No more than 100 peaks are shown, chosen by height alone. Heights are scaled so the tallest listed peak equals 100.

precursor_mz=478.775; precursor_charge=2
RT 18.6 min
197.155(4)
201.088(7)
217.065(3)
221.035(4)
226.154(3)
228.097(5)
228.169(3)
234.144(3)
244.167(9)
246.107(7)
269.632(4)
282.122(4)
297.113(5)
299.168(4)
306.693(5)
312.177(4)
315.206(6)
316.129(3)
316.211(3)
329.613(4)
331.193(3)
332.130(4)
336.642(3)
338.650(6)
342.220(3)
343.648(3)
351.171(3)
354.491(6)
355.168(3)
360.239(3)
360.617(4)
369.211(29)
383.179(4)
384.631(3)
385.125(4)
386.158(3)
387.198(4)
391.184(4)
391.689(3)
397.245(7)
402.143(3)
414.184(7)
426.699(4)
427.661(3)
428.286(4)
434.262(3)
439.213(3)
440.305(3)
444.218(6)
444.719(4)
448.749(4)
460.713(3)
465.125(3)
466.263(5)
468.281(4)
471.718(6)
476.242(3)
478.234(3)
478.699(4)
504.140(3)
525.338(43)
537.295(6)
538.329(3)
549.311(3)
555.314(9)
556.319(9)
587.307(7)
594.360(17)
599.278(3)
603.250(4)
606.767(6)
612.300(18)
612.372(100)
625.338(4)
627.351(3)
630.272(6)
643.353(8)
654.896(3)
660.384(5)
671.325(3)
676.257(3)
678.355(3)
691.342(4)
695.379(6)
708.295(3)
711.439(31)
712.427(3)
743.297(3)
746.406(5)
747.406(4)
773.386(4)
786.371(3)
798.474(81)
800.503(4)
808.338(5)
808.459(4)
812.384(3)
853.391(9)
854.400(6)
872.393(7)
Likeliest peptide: SASVSPLAPK
Confidence: 99%
Chemical formula: C42H73N11O14
Monoisotopic mass: 955.5338 Da
Explained intensity: 49%
Source protein: Arginine biosynthesis bifunctional protein ArgJ (argJ, Q57AV8)
Residues: 2-11
Protein's organism: Brucella abortus
Stretches of unproven order: S1-A2, P9-K10
Annotation:
- y2, 244.167
- y3, 315.206
- y4, 428.286
- y5, 525.338
- y6, 612.372
- y6(2+), 306.693
- y7, 711.439
- y8, 798.474
- b3, 246.107
- y2-18, 226.154
- y6-18, 594.360
- b3-18, 228.097
- b8-18, 695.379
- int SPLA, 369.211
- int VSPL, 397.245

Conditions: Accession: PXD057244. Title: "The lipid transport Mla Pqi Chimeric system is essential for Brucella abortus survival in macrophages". Derived from Brucella abortus. Sample details: material: cell lysate; extract: Strep-tag affinity pull-down of MpcA (MagStrep XT beads). Digested with trypsin. The data come from timsTOF Pro.